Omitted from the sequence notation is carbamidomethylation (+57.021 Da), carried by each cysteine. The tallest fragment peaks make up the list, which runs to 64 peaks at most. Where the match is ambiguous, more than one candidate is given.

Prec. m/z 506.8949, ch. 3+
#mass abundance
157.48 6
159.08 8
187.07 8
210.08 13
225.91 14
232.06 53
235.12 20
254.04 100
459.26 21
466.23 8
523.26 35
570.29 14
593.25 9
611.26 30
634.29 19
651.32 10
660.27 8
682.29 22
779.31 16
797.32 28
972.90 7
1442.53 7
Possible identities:
1. HPGDFGADAQGAM[Oxidation]TK (99%)
Mods: oxidation on M13; Elemental formula: C63H95N19O23S; Theoretical neutral mass: 1517.6569 Da; Error: +3.9 ppm; Cleavages seen: 7 of 14; Residues the ladder does not order: H1-P2, G3-G6, A12-K15
Fragment annotation: 159.08 [internal-AD-CO], 187.07 [internal-AD], 235.12 [b2], 459.26 [y5-CH4SO], 466.23 [y4], 523.26 [y5], 593.25 [b6-H2O], 611.26 [b6], 634.29 [y6-NH3], 651.32 [y6], 682.29 [b7], 779.31 [b8-H2O], 797.32 [b8]

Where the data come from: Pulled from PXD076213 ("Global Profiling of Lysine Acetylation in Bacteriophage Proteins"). Protease used: trypsin. Spectra were recorded on Q Exactive HF using HCD fragmentation.